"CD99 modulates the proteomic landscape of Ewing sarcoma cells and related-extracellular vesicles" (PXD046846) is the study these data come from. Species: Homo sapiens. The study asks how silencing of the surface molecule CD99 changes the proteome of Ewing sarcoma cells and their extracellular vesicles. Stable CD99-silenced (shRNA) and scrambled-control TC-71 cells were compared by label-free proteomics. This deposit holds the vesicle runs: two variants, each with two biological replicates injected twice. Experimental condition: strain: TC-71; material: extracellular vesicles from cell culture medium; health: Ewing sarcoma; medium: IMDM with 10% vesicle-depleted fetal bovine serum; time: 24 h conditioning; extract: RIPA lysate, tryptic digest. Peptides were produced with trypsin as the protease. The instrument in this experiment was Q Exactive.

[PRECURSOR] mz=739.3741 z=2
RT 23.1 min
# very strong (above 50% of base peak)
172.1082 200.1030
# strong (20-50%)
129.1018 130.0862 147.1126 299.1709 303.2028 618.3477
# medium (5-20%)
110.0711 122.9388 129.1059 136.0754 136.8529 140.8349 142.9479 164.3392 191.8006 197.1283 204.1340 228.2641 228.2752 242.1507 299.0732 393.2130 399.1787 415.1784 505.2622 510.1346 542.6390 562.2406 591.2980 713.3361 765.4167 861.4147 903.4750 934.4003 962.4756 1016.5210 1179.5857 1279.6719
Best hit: [+57.0215]-AAVYNHFISDGVK
Confidence in the match: likely
Runners-up: none
Observed mass: 1476.734 Da
Ion assignments:
200.10,b2
172.11,a2
129.10,y1-H2O
147.11,y1
618.35,y6
130.09,y1-NH3
303.20,y3
299.17,b3
110.07,immonium H
713.34,b6
1179.59,y10
765.42,y7
505.26,y5
562.24,internal-YNHF
1016.52,y9
136.08,immonium Y
399.18,internal-NHF